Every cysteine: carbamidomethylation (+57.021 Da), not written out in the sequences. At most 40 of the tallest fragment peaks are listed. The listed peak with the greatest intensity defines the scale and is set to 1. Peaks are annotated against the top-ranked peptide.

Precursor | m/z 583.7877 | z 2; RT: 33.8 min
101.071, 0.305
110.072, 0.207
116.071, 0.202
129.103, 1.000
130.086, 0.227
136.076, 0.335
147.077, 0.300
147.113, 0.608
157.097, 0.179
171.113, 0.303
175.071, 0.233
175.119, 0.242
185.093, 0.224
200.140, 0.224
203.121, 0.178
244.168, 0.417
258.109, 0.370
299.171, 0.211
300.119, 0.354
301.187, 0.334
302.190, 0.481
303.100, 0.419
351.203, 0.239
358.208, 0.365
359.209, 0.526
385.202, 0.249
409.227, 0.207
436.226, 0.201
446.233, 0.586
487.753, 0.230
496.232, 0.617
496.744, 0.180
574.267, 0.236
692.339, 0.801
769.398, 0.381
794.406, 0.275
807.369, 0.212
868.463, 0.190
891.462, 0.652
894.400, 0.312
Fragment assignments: y1 147.113; y2 244.168; y7 794.406; y8 891.462; y8^2 446.233; b2 175.071; y1-H2O 129.103; y1-NH3 130.086; y9-H2O^2 487.753; b3-H2O 258.109; a2 147.077; Q immonium 101.071; Y immonium 136.076
Best candidate: SSTPTSYQAPK
Conf.: 99%
Elemental formula: C50H79N13O19 | Bond coverage: 5 of 10 | Source protein: Actin-binding LIM protein 3 (ABLIM3, O94929) | Precursor neutral mass: 1165.561 Da | Residues the ladder does not order: T5-A9

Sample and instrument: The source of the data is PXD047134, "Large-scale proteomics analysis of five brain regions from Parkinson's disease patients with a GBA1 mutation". The sample was prepared from Homo sapiens. Sample details: material: brain tissue; clinical group: idiopathic Parkinson's disease. The enzyme used for digestion was trypsin. MS/MS on Q Exactive HF, fragmentation by HCD.